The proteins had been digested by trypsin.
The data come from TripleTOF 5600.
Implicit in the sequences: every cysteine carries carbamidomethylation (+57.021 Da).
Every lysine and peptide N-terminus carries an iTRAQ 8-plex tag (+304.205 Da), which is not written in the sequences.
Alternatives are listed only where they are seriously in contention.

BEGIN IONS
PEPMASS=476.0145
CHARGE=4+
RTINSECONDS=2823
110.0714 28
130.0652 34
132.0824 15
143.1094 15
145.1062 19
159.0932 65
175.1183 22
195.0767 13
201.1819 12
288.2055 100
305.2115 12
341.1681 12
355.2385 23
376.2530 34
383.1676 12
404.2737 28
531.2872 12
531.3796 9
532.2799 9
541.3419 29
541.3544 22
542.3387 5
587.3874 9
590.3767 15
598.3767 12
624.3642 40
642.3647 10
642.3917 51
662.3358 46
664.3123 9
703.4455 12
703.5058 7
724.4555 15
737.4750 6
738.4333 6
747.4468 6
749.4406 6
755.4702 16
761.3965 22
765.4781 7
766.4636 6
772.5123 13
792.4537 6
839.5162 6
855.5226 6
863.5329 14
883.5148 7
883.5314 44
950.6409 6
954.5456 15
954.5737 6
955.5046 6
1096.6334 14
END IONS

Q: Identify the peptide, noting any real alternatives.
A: VHTLQAWVMQDIR (confident, 99%)

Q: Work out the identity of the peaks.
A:
| m/z | ion |
|---|---|
| 110.07 | imm H |
| 159.09 | imm W |
| 175.12 | y(1) |
| 288.21 | y(2) |
| 305.21 | cleaved tag |
| 404.27 | b(1) |
| 531.29 | y(4) |
| 541.34 | b(2) |
| 642.39 | b(3) |
| 662.34 | y(5) |
| 737.48 | b(4)-H2O |
| 755.47 | b(4) |
| 761.40 | y(6) |
| 883.53 | b(5) |
| 954.57 | b(6) |

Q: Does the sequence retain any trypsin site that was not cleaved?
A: There are none.